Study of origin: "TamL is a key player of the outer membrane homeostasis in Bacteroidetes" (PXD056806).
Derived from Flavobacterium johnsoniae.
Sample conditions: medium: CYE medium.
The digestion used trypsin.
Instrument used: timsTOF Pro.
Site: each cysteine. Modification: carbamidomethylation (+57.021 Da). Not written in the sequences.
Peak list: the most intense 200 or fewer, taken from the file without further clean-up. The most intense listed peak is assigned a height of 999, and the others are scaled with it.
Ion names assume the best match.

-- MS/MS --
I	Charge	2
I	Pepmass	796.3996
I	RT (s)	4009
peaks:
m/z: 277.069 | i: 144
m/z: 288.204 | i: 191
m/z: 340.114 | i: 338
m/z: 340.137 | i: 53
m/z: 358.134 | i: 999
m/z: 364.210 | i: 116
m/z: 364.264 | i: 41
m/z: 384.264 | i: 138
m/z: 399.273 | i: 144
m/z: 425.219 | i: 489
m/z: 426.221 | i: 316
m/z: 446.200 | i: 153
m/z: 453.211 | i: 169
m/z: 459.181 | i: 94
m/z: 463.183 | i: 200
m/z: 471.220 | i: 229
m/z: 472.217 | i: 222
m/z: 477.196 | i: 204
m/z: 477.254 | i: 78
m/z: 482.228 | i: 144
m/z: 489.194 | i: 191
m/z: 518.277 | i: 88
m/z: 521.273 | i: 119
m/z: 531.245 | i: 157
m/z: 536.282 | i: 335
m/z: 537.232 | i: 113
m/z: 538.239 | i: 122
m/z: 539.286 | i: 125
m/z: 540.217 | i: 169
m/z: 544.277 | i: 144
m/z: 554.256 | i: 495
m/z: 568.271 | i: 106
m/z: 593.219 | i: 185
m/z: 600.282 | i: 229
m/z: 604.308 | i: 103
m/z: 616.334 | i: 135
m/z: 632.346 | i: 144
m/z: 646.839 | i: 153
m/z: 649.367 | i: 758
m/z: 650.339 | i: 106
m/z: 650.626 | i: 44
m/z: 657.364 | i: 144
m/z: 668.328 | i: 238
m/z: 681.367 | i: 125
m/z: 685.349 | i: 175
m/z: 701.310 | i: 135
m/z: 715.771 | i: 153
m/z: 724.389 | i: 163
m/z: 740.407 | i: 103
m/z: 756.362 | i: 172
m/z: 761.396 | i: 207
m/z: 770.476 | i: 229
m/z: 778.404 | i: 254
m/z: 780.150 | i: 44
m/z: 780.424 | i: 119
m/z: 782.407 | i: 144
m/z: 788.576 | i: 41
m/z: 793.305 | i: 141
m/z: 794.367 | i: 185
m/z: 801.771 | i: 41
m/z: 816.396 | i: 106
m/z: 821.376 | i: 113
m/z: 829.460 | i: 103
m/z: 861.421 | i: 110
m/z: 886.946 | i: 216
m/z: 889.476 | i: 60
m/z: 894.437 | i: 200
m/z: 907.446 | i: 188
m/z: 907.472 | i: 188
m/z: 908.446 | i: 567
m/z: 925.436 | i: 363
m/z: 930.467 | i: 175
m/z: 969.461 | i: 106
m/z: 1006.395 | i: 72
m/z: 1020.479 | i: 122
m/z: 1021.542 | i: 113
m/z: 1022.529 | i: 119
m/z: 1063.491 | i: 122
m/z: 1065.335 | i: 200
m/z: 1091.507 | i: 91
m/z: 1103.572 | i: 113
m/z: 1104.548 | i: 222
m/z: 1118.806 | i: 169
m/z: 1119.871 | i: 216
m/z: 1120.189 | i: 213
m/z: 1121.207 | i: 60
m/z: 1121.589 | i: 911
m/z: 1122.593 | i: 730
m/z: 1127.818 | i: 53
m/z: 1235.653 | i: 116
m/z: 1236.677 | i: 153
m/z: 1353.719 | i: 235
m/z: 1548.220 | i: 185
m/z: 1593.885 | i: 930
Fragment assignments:
358.134 b3
453.211 b4-18
471.220 b4
536.282 y4
554.256 b5-18
632.346 y5-17
649.367 y5
668.328 b6-17
685.349 b6
778.404 y6
907.446 y7
925.436 b8-18
1103.572 y9-18
1104.548 y9-17
1121.589 y9
1122.593 y9 iso1
Match: ENNITLEEIQNFK [99%]
Monoisotopic mass: 1590.7890 Da
Precursor error: -2.7 ppm
Intensity explained: 33%
Backbone bonds with an ion: 6 of 12
Organism: Flavobacterium johnsoniae
Measured neutral mass: 1590.785 Da
Residues whose order the peaks leave open: E1-N3, T5-L6, Q10-K13